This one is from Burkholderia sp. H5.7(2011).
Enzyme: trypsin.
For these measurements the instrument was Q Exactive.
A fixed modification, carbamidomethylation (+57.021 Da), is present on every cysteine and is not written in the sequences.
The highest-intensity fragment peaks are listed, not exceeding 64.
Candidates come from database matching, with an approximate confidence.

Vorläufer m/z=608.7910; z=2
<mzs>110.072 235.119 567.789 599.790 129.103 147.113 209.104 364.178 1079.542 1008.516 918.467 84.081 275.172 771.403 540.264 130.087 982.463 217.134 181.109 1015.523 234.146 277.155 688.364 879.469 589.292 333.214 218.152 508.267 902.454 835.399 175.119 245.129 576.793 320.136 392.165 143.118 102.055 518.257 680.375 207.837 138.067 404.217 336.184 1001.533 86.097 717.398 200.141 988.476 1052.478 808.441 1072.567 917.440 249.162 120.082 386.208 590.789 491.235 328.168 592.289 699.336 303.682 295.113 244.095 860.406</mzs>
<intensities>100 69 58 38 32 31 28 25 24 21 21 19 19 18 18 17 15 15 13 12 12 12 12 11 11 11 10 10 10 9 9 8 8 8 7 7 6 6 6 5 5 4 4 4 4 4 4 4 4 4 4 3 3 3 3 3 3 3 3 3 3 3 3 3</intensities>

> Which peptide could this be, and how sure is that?
HPFM[+15.9949]VANEGAK, probability 0.99

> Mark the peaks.
147.11: y1
218.15: y2
275.17: y3
404.22: y4
518.26: y5
589.29: y6
688.36: y7
835.40: y8
982.46: y9
540.26: y10^2+
235.12: b2
699.34: b6
129.10: y1-H2O
130.09: y1-NH3
200.14: y2-H2O
386.21: y4-H2O
771.40: y8-CH4SO
918.47: y9-CH4SO
1015.52: y10-CH4SO
508.27: y10-CH4SO^2+
364.18: b3-H2O
576.79: prec-CH4SO^2+
599.79: prec-H2O^2+
217.13: internal PF-CO
244.10: internal NE
245.13: internal PF
295.11: internal FM[+15.9949]
392.17: internal PFM[+15.9949]
491.24: internal PFM[+15.9949]V
84.08: imm. K-NH3
102.06: imm. E
110.07: imm. H
120.08: imm. F

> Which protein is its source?
ATP synthase gamma chain (atpG, A0A104Q6D9, Burkholderia ubonensis), residues 65 to 75.

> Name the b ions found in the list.
b2 and b6.

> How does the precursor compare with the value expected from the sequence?
Computed m/z 608.7926, giving -2.6 ppm error.